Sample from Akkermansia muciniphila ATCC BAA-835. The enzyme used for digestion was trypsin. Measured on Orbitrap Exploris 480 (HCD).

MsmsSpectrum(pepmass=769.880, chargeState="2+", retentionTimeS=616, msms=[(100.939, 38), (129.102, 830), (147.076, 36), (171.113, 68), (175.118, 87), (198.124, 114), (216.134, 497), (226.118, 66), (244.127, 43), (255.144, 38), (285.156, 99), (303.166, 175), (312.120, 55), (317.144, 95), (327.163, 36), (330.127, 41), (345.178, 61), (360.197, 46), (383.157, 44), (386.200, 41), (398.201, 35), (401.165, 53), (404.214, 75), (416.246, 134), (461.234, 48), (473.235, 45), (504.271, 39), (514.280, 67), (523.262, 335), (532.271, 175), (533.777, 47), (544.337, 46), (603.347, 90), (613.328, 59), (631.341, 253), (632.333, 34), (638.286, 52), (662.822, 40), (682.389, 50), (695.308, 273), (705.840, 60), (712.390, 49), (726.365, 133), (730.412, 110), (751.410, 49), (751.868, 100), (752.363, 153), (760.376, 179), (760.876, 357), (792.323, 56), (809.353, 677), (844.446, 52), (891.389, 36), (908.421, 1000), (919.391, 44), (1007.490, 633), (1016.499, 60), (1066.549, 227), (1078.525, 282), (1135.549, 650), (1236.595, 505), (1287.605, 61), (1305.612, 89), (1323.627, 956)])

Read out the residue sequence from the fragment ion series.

A precursor at m/z 769.880 with charge 2+ means a neutral mass of 1537.745 Da.

The y ions, taken from the C-terminus, build up from water plus a proton (19.018):
y1 175.118: +156.100 = R
y3 360.197: +185.079 = tentatively A + N, or G + Q, order unknown
y4 523.262: +163.065 = Y
y5 638.286: +115.024 = D
y6 695.308: +57.022 = G
y7 809.353: +114.045 = N
y8 908.421: +99.068 = V
y9 1007.490: +99.069 = V
y10 1078.525: +71.035 = A
y11 1135.549: +57.024 = G
y12 1236.595: +101.046 = T
y13 1323.627: +87.032 = S
MH+ minus the last y ion: 215.13 = tentatively K + S, order unknown

b ladder, starting at 1.007 for a proton, read from the N-terminus:
b2 216.134: +215.127 = tentatively K + S, order unknown
b3 303.166: +87.032 = S
b4 404.214: +101.048 = T
b5 461.234: +57.020 = G
b6 532.271: +71.037 = A
b7 631.341: +99.070 = V
b8 730.412: +99.071 = V
b9 844.446: +114.034 = N
b11 1016.499: +172.053 = tentatively D + G, order unknown

That gives [gap 215.127]STGAVVNGDY[gap 185.079]R; these steps do not settle the rest.

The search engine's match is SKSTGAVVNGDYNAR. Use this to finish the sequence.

215.127 = SK (calculated 215.127)
185.079 = NA (calculated 185.080)
Total: 1537.748 Da calculated, 1537.745 Da from the precursor.

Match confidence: high
Ions assigned: 175.118 is y(1), 360.197 is y(3), 523.262 is y(4), 638.286 is y(5), 695.308 is y(6), 809.353 is y(7), 908.421 is y(8), 1007.490 is y(9), 1078.525 is y(10), 1135.549 is y(11), 1236.595 is y(12), 1323.627 is y(13), 726.365 is y(14) 2+, 216.134 is b(2), 303.166 is b(3), 404.214 is b(4), 461.234 is b(5), 532.271 is b(6), 631.341 is b(7), 730.412 is b(8), 844.446 is b(9), 1016.499 is b(11), 792.323 is y(7)-NH3, 891.389 is y(8)-NH3, 1305.612 is y(13)-H2O, 198.124 is b(2)-H2O, 285.156 is b(3)-H2O, 386.200 is b(4)-H2O, 613.328 is b(7)-H2O, 603.347 is a(7), 760.876 is precursor-H2O 2+, 171.113 is int AV, 317.144 is int STGA